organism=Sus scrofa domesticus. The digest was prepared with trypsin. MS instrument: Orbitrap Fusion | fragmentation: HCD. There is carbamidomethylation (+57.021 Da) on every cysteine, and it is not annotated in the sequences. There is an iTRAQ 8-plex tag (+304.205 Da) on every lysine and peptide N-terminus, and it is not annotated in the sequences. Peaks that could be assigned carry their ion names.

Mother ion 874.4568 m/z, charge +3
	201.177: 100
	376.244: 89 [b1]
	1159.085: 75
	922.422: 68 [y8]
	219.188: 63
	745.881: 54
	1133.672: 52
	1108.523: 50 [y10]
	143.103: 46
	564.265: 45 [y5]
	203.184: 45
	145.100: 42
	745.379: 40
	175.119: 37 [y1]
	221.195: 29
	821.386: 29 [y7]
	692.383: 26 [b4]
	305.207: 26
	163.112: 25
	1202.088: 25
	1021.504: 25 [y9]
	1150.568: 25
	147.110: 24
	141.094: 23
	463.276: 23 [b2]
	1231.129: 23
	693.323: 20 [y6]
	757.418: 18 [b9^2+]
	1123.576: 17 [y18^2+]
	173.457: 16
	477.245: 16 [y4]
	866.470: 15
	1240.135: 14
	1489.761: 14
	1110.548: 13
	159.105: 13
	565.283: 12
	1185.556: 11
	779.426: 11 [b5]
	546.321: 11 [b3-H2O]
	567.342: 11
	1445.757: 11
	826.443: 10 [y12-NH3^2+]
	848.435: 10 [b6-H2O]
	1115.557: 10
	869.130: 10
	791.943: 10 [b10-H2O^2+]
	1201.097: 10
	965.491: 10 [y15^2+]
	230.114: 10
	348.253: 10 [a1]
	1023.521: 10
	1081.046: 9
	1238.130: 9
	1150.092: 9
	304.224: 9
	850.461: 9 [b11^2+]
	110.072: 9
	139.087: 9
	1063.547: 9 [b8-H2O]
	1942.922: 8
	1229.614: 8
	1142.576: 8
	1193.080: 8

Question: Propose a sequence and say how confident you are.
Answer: ASTQSSSQKSVTQESSSQR, probability 99%